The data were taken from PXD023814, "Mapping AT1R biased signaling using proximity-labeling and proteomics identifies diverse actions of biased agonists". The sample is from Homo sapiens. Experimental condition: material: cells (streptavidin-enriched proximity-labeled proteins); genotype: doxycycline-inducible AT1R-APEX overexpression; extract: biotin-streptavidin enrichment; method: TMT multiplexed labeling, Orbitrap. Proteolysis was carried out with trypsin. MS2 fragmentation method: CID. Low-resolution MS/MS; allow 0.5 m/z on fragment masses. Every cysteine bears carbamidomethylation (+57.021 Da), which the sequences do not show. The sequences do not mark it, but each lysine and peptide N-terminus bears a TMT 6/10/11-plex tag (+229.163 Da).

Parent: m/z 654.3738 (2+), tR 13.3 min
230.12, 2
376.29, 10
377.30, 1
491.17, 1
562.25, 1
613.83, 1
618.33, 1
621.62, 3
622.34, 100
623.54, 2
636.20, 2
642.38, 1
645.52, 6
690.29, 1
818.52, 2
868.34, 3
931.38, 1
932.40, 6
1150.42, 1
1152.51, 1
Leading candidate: M(ox)LQQADK [99%]
Chemical formula: C50[13C]8H100N12[15N]2O17S | Monoisotopic mass: 1306.7321 Da | Precursor mass error: +0.7 ppm | Backbone bonds with an ion: 3 of 6 | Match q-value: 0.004 | Organism: Homo sapiens | Measured neutral mass: 1306.733 Da | Peptide ends: one end was not made by the enzyme | Stretches of unproven order: M1-Q3, A5-D6
Peak identities: 376.29 y1, 562.25 y3, 618.33 b3, 932.40 b6, 645.52 p-H2O++